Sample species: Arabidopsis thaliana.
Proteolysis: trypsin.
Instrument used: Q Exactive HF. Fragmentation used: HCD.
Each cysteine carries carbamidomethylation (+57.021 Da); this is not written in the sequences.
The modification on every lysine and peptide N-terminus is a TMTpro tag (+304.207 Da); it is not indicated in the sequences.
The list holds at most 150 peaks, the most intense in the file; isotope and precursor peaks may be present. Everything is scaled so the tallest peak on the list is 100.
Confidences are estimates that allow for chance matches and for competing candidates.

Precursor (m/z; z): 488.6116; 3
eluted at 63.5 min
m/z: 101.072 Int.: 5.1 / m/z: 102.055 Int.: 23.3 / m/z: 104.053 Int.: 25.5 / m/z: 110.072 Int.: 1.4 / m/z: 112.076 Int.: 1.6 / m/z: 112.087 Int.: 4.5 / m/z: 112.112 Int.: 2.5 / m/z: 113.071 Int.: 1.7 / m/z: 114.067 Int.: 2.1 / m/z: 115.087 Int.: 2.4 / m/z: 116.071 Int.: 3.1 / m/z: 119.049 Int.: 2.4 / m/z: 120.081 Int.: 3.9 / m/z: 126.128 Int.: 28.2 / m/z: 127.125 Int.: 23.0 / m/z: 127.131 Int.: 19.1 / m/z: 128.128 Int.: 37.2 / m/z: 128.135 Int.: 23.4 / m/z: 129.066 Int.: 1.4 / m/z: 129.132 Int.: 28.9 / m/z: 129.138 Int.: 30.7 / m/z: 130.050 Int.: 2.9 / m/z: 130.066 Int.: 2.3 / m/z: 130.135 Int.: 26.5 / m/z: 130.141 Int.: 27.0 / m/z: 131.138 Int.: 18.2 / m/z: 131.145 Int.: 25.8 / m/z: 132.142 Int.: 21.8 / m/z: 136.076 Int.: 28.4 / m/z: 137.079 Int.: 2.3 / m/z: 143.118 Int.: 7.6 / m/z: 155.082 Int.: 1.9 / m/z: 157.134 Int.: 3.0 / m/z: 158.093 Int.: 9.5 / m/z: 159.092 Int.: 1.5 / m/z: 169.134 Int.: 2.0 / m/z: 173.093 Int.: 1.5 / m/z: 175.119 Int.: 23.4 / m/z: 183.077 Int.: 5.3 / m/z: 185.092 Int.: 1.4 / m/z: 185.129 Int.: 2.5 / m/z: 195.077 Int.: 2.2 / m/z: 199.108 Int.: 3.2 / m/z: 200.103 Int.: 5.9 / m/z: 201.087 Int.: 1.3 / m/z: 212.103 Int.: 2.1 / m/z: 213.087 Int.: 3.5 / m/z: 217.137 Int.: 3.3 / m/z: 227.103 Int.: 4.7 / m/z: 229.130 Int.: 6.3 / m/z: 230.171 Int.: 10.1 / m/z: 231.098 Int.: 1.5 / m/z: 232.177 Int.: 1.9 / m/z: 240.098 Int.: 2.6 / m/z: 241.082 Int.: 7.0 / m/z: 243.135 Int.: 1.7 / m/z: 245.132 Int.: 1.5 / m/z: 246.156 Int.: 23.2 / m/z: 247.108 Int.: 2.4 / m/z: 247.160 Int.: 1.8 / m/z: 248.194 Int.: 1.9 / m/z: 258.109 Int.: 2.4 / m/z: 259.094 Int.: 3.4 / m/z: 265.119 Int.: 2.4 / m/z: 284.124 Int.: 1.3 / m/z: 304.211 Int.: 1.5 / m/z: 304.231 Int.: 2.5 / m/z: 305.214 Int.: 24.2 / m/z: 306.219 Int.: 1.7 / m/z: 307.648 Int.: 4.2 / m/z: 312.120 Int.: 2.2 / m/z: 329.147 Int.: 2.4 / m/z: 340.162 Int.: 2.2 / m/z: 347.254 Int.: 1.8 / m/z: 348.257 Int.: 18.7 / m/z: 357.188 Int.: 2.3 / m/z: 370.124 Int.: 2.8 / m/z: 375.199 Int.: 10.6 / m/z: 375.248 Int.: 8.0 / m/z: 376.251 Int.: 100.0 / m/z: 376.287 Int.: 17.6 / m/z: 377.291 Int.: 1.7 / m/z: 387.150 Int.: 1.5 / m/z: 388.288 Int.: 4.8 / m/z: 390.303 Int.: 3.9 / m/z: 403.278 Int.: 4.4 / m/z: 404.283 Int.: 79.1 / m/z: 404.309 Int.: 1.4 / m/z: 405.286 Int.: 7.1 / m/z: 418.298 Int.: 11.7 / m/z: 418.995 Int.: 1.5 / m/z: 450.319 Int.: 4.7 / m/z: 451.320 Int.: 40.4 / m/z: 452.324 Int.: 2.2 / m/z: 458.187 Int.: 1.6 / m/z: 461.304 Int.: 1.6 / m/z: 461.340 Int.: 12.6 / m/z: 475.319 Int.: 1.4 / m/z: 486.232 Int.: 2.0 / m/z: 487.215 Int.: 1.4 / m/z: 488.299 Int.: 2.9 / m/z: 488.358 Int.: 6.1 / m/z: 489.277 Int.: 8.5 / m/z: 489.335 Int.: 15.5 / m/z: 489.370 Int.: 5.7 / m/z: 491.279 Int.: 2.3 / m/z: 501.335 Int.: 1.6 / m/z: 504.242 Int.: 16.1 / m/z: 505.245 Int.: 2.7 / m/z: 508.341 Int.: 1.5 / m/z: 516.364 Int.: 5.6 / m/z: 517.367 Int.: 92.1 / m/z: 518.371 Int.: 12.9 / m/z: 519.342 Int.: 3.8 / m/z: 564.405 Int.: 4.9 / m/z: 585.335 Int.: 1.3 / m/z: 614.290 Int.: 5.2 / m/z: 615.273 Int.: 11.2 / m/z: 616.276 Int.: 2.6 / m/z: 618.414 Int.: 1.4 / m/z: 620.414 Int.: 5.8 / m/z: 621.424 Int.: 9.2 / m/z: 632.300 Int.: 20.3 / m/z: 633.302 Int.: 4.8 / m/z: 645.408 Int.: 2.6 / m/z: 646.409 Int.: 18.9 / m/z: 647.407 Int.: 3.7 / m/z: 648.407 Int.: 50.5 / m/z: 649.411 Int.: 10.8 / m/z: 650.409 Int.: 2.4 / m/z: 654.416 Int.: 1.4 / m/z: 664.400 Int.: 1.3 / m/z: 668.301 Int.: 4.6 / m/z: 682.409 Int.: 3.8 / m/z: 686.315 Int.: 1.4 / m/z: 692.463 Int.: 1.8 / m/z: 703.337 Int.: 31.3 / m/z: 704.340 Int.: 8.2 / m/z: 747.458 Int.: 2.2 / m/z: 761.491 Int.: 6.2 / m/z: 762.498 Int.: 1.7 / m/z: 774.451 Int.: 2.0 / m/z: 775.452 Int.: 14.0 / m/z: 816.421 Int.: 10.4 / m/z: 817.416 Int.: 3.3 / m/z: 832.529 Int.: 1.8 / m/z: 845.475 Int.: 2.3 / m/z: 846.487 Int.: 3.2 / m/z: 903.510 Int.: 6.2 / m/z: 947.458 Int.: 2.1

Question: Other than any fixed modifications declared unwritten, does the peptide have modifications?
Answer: No modifications to list.

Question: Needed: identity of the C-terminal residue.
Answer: Arginine, i.e. R.

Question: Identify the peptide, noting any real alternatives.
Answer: VIMLAQEEAR
Assignment confidence: 0.99
Close rivals: none

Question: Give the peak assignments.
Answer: b(2) = 517.367 | b(1) = 404.283 | b(3) = 648.407 | reporter = 128.128 | y(6) = 703.337 | reporter = 129.138 | reporter = 129.132 | reporter = 126.128 | reporter = 130.141 | reporter = 130.135 | reporter = 131.145 | immonium M = 104.053 | intact tag = 305.214 | reporter = 128.135 | y(1) = 175.119 | immonium E = 102.055 | y(2) = 246.156 | reporter = 127.125 | reporter = 132.142 | y(5) = 632.300 | reporter = 127.131 | reporter = 131.138 | a(1) = 376.287 | y(4) = 504.242 | b(2) iso1 = 518.371 | y(5)-NH3 = 615.273 | b(3) iso1 = 649.411 | y(3) = 375.199 | y(7) = 816.421 | y(1)-NH3 = 158.093 | y(6) iso1 = 704.340 | b(1) iso1 = 405.286 | internal EE-H2O = 241.082 | y(2)-NH3 = 229.130 | b(4) = 761.491 | internal AQ = 200.103 | a(3) = 620.414 | internal EA-H2O = 183.077 | y(5)-H2O = 614.290 | immonium Q = 101.072 | y(5) iso1 = 633.302 | immonium R-NH3 = 112.087 | y(5)-H2O++ = 307.648 | internal EE = 259.094 | internal IM-CO = 217.137 | internal LA-CO = 157.134 | y(4) iso1 = 505.245 | y(5)-NH3 iso1 = 616.276 | internal QE-H2O = 240.098 | internal LA = 185.129 | internal QE = 258.109 | b(3) iso2 = 650.409 | internal AQE = 329.147 | y(3)-H2O = 357.188 | y(8) = 947.458 | y(4)-H2O = 486.232 | y(2) iso1 = 247.160 | b(5) = 832.529 | intact tag iso1 = 306.219 | b(4) iso1 = 762.498 | a(1) iso1 = 377.291 | internal AQEE = 458.187 | internal QEE = 387.150 | internal IM = 245.132 | internal EE-CO = 231.098 | internal EA-CO = 173.093 | y(6)-NH3 = 686.315 | internal EA = 201.087

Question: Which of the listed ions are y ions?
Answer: y1, y2, y3, y4, y5, y6, y7 and y8.

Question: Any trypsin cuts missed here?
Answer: Missed sites: 0.

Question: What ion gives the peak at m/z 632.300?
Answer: m/z 632.300 represents y(5), namely the last 5 residues (QEEAR), charge 1+.

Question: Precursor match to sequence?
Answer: Calculation gives m/z 488.6119, hence an error of -0.6 ppm.